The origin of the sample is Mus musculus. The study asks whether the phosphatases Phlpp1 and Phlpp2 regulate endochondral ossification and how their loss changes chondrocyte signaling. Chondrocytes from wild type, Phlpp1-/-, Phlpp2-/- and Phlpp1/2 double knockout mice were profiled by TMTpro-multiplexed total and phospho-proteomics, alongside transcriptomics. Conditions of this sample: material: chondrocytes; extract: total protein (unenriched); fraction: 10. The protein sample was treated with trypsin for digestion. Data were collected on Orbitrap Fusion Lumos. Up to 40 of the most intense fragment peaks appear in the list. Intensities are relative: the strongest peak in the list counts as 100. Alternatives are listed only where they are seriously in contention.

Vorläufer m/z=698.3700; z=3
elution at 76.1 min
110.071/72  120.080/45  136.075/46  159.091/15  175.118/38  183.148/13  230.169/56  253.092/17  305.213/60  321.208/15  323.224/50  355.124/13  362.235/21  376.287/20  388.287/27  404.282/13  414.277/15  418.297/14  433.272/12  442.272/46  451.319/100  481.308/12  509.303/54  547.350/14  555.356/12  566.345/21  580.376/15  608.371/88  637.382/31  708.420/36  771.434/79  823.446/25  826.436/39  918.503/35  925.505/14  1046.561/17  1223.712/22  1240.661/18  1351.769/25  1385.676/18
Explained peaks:
- y1, 451.319
- y2, 566.345
- y3, 637.382
- y4, 708.420
- y5, 823.446
- b1, 362.235
- b2, 509.303
- b3, 608.371
- b4, 771.434
- b5, 918.503
- b6, 1046.561
- b9, 1385.676
- a2, 481.308
- a3, 580.376
- internal-HD, 253.092
- imm. H, 110.071
- imm. F, 120.080
- imm. Y, 136.075
- cleaved tag, 305.213
Peptide call: [TMTpro]-GFVYFQSHDAADK[TMTpro]
P(correct): 99%
Modifications: a TMTpro tag on the N-terminus and a TMTpro tag on K13 | Molecular formula: C84[13C]14H143N19[15N]4O27 | Calculated mass: 2092.0875 Da | Precursor mass error: +0.3 ppm | Backbone bonds with an ion: 11 of 12 | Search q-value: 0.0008 | Taxon: Mus musculus | Measured neutral mass: 2092.088 Da | Specificity: one end was not made by the enzyme | Residues whose order the peaks leave open: S7-H8